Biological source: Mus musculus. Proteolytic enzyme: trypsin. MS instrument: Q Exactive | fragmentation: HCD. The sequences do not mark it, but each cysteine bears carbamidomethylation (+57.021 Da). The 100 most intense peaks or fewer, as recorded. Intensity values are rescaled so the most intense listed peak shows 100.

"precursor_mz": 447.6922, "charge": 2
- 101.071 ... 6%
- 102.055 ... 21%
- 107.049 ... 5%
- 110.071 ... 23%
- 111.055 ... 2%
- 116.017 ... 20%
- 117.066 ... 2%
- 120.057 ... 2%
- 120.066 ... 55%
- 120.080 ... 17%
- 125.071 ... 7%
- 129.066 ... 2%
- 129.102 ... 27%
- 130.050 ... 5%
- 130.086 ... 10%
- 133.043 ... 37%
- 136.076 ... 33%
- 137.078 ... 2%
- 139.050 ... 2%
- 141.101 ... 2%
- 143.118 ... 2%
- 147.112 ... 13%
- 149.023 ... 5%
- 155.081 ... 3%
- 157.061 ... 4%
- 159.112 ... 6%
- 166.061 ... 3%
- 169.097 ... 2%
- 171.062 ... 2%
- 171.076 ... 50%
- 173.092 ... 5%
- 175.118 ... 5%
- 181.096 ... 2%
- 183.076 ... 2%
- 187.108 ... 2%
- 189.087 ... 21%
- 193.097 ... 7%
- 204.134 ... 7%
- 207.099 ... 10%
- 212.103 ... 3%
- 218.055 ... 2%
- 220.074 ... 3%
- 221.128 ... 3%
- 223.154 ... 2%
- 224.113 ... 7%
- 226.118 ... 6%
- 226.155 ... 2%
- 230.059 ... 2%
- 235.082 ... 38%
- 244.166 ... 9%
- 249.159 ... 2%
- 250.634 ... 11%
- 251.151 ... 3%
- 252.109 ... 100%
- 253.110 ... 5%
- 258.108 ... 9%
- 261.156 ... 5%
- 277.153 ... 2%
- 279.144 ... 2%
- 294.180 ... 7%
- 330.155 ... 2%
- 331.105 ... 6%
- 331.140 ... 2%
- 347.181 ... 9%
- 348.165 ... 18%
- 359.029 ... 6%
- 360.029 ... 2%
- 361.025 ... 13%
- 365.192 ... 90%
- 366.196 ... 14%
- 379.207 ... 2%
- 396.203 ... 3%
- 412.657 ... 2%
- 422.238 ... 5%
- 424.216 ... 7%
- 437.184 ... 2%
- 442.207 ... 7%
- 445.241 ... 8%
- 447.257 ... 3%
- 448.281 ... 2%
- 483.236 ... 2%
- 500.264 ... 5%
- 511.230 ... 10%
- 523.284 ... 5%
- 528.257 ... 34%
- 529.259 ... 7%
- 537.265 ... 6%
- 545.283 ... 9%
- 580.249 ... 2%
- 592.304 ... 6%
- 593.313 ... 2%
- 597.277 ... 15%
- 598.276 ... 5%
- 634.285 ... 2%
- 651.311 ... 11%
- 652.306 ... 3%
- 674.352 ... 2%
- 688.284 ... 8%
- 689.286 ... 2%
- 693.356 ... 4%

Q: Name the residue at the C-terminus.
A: Threonine, T.

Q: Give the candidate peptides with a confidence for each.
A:
1. NHLYCST (prob. 0.95)

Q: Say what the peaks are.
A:
  120.066 y1
  207.099 y2
  252.109 b2
  365.192 b3
  528.257 b4
  688.284 b5
  102.055 y1-H2O
  189.087 y2-H2O
  235.082 b2-NH3
  347.181 b3-H2O
  348.165 b3-NH3
  511.230 b4-NH3
  224.113 a2
  500.264 a4
  223.154 internal-HL-CO
  249.159 internal-LY-CO
  251.151 internal-HL
  277.153 internal-LY
  437.184 internal-LYC
  110.071 Imm-H
  133.043 Imm-C(cam)
  136.076 Imm-Y
  137.078 Imm-Y M+1
  253.110 b2 M+1
  366.196 b3 M+1
  529.259 b4 M+1
  689.286 b5 M+1

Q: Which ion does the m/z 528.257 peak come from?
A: m/z 528.257, ion b4, the first 4 residues (NHLY), charge 1+.

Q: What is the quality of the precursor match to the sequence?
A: The mass error is -0.3 ppm, as the calculated m/z is 447.6924.